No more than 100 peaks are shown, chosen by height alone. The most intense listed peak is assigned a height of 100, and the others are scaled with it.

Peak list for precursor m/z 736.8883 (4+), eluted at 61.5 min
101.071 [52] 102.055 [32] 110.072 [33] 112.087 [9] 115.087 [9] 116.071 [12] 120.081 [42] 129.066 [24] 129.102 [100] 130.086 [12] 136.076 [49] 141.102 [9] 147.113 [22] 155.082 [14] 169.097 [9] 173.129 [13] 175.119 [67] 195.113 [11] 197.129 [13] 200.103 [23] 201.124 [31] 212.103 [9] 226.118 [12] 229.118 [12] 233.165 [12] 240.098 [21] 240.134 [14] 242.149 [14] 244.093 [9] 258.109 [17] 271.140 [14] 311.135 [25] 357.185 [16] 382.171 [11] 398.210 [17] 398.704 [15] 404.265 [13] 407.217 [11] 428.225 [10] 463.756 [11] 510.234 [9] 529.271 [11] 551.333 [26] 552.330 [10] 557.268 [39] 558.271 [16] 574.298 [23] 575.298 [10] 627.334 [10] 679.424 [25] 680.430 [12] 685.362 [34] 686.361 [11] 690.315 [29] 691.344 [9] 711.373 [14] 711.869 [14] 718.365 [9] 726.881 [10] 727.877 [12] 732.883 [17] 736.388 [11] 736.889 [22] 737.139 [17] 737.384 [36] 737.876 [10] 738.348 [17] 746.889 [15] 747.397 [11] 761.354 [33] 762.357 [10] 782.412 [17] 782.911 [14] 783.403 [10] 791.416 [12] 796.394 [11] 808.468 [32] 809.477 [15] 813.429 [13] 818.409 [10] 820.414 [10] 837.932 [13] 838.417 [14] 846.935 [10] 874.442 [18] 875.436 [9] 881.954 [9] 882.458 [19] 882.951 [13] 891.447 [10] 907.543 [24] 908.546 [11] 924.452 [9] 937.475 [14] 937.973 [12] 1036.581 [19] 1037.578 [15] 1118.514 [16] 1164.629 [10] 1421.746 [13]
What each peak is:
imm. Q: 101.071
imm. E: 102.055
imm. R-NH3: 112.087
imm. F: 120.081
y(1): 175.119
internal-AAG: 200.103
internal-GAE-H2O: 240.098
internal-GAE: 258.109
internal-AQA: 271.140
b(3): 357.185
b(7)-H2O++: 398.210
b(7)-NH3++: 398.704
y(3): 404.265
b(7)++: 407.217
b(4): 428.225
b(8)++: 463.756
a(5): 529.271
y(4): 551.333
b(5): 557.268
b(5) 13C: 558.271
y(9)-NH3++: 574.298
b(11)++: 627.334
y(5): 679.424
y(5) 13C: 680.430
b(6): 685.362
b(6) 13C: 686.361
y(12)++: 711.373
y(12)++ 13C: 711.869
b(13)-NH3++: 718.365
b(13)++: 726.881
precursor++++: 736.889
precursor++++ 13C: 737.139
precursor++++ 13C2: 737.384
y(13)++: 746.889
y(13)++ 13C: 747.397
y(14)++: 782.412
y(14)++ 13C: 782.911
b(7)-NH3: 796.394
y(6): 808.468
y(6) 13C: 809.477
b(7): 813.429
y(15)-NH3++: 837.932
y(16)++: 881.954
y(16)++ 13C: 882.458
y(7): 907.543
y(7) 13C: 908.546
y(17)-NH3++: 937.475
y(17)-NH3++ 13C: 937.973
y(8): 1036.581
y(8) 13C: 1037.578
y(9): 1164.629
y(12): 1421.746
Best candidate: RAEAEKQLQQAQAAGAEQEVEKFTKR
Assignment confidence: firm, 99%
Next best: n/a
Modifications: none | Calculated mass: 2943.5162 Da | Mass error: +2.7 ppm | From protein: Flap endonuclease 1 (FEN1, P39748) | Stretches of unproven order: R1-E3, G15-E17, T24-K25

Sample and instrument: The sample is from Homo sapiens. The sample: material: peripheral blood mononuclear cells; treatment: untreated control; extract: nuclear proteins; method: Q Exactive LC-MS/MS. The protein sample was treated with trypsin for digestion. Fragmentation was carried out by HCD.